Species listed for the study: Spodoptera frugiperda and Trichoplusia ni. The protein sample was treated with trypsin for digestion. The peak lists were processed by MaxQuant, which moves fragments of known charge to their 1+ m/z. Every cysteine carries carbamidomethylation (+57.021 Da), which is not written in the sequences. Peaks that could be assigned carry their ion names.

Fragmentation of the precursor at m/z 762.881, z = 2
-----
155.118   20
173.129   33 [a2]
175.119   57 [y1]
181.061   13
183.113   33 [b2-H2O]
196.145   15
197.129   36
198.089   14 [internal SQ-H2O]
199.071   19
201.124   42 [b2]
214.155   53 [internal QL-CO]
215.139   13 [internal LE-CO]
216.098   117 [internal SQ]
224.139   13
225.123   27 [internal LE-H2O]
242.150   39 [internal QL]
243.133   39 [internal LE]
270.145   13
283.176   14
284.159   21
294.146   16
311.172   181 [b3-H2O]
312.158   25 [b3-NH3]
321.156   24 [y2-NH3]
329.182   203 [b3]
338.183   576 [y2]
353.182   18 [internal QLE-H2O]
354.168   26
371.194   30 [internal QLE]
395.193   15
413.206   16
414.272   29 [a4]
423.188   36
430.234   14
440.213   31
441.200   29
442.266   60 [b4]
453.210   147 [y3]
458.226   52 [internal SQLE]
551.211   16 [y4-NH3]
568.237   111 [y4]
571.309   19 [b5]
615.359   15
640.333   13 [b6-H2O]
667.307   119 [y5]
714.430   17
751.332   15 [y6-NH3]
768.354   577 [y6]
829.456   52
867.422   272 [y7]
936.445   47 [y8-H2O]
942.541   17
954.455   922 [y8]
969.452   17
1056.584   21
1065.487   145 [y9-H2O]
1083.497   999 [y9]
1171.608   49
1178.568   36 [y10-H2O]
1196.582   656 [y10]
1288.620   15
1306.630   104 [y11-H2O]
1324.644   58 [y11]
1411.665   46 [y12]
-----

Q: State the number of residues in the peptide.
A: Peptide length = 13 residues.

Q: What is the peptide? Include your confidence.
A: LSQLESVTVDDYR
Probability correct: 99%

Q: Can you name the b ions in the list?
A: b2, b3, b4 and b5.